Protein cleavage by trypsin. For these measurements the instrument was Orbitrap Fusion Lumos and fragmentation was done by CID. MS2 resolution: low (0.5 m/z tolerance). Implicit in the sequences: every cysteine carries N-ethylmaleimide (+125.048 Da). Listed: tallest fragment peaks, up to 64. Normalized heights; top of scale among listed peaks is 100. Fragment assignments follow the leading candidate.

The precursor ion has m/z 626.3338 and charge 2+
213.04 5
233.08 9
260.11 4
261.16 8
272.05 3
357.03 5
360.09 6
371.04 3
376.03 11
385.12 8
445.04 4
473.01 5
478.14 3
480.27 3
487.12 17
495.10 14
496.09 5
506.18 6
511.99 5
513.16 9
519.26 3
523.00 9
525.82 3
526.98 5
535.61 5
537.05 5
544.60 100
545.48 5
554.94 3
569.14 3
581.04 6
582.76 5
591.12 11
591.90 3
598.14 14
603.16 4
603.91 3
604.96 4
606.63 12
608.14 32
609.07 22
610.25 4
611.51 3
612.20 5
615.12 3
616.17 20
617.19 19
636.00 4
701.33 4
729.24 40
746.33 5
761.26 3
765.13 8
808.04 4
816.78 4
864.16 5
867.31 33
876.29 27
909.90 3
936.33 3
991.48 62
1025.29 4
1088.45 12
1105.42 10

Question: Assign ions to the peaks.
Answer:
260.11 y_2 +LK
487.12 y_4 +VQ
616.17 y_5 +E
729.24 y_6 +L
876.29 y_7 +F
991.48 y_8 +D
1088.45 y_9 +P
544.60 y_9++
376.03 b_3 +YPD
523.00 b_4 +F
636.00 b_5 +L
765.13 b_6 +E
864.16 b_7 +V
1105.42 b_9 +QL
371.04 y_3-NH3
598.14 y_5-H2O
233.08 a_2
495.10 a_4
608.14 a_5

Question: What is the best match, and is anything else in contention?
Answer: YPDFLEVQLK - near certain, 99%

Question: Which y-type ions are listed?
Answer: y2, y4, y5, y6, y7, y8 and y9.

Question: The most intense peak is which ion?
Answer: m/z 544.60 is due to y_9++, that is, the last 9 residues (PDFLEVQLK), charge 2+.

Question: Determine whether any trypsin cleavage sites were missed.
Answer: None.